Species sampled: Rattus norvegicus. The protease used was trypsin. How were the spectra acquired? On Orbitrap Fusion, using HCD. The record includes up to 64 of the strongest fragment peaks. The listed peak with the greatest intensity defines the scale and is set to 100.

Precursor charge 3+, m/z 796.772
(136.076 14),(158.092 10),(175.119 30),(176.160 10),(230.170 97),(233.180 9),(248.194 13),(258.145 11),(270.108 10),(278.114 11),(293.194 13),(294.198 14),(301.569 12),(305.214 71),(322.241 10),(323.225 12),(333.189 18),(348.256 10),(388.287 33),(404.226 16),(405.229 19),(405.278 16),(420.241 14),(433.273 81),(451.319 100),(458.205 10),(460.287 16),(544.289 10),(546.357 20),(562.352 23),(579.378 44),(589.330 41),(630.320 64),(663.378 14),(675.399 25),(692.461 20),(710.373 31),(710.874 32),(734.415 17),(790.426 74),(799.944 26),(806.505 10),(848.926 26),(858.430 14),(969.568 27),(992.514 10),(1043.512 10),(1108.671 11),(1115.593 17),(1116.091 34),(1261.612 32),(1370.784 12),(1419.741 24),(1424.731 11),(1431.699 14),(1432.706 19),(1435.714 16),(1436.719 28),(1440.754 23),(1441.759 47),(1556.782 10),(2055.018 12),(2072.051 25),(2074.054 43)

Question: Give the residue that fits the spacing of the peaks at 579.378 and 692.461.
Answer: That is a gap of 113.083, so it matches leucine or isoleucine (L/I) (residue mass 113.084).

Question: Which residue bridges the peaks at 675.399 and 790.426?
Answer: The gap amounts to 115.027; the matching residue is aspartate (D) at residue mass 115.027.

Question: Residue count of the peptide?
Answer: Length: 15 residues.

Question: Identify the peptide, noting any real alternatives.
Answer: [TMTpro]-QLEDGRTLSDYNIQK[TMTpro]
P(correct): 99%

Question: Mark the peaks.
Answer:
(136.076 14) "imm(Y)",(158.092 10) "n/a",(175.119 30) "n/a",(176.160 10) "n/a",(230.170 97) "n/a",(233.180 9) "n/a",(248.194 13) "n/a",(258.145 11) "n/a",(270.108 10) "n/a",(278.114 11) "n/a",(293.194 13) "n/a",(294.198 14) "n/a",(301.569 12) "n/a",(305.214 71) "cleaved tag",(322.241 10) "n/a",(323.225 12) "n/a",(333.189 18) "n/a",(348.256 10) "n/a",(388.287 33) "n/a",(404.226 16) "n/a",(405.229 19) "n/a",(405.278 16) "a1",(420.241 14) "n/a",(433.273 81) "b1",(451.319 100) "y1",(458.205 10) "n/a",(460.287 16) "n/a",(544.289 10) "b7-NH3^2+",(546.357 20) "b2",(562.352 23) "y2-NH3",(579.378 44) "y2",(589.330 41) "n/a",(630.320 64) "n/a",(663.378 14) "n/a",(675.399 25) "b3",(692.461 20) "y3",(710.373 31) "b10^2+",(710.874 32) "b10^2+ isotope",(734.415 17) "n/a",(790.426 74) "b4",(799.944 26) "y11^2+",(806.505 10) "y4",(848.926 26) "b12^2+",(858.430 14) "n/a",(969.568 27) "y5",(992.514 10) "n/a",(1043.512 10) "n/a",(1108.671 11) "n/a",(1115.593 17) "n/a",(1116.091 34) "n/a",(1261.612 32) "n/a",(1370.784 12) "n/a",(1419.741 24) "b10",(1424.731 11) "n/a",(1431.699 14) "n/a",(1432.706 19) "n/a",(1435.714 16) "n/a",(1436.719 28) "n/a",(1440.754 23) "n/a",(1441.759 47) "n/a",(1556.782 10) "n/a",(2055.018 12) "n/a",(2072.051 25) "n/a",(2074.054 43) "n/a"

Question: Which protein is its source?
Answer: Ubiquitin-ribosomal protein eL40 fusion protein (Uba52, P62986), residues 49 to 63 (shared; other genes: 11).